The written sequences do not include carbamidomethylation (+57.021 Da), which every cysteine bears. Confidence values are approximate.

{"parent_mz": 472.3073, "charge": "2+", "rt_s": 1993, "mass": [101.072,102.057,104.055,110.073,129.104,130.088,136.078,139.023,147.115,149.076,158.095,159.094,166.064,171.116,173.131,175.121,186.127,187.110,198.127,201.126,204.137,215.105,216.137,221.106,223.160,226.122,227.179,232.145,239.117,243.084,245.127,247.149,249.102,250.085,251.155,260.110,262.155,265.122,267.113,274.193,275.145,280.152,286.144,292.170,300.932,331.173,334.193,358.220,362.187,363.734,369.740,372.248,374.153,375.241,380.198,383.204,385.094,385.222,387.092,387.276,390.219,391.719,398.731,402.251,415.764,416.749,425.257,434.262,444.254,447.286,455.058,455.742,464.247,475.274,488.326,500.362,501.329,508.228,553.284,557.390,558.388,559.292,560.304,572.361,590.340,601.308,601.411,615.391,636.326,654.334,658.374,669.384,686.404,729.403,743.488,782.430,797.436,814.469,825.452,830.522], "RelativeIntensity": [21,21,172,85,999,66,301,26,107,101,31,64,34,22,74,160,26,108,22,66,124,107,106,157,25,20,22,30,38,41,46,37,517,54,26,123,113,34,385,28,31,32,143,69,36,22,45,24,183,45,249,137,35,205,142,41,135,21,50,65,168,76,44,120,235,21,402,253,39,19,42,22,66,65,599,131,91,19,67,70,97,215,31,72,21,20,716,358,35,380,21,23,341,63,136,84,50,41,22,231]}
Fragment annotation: 175.121 -> y1; 274.193 -> y2; 387.276 -> y3; 500.362 -> y4; 615.391 -> y5; 743.488 -> y6; 372.248 -> y6++; 830.522 -> y7; 415.764 -> y7++; 201.126 -> b2; 444.254 -> b4; 158.095 -> y1-NH3; 363.734 -> y6-NH3++; 173.131 -> a2
Best candidate: ISKDIIVR
Confidence: 0.90
Error: +14.6 ppm
Intensity explained: 15%
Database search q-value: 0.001
Order not fixed by the main ion series: none
Likely interfering peptide: MQNAVGLGR, charge 2, m/z 473.26; its peaks: 232.145 -> y2; 260.110 -> b2; 374.153 -> b3; 402.251 -> y4; 572.361 -> y6; 686.404 -> y7; 814.469 -> y8

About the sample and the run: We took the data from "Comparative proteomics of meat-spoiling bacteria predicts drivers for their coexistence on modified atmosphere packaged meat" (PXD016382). Recorded for this sample: material: bacterial cells; medium: meat simulation medium; time: exponential growth phase. The proteins underwent trypsin digestion. Instrument: Q Exactive HF-X (fragmentation by HCD).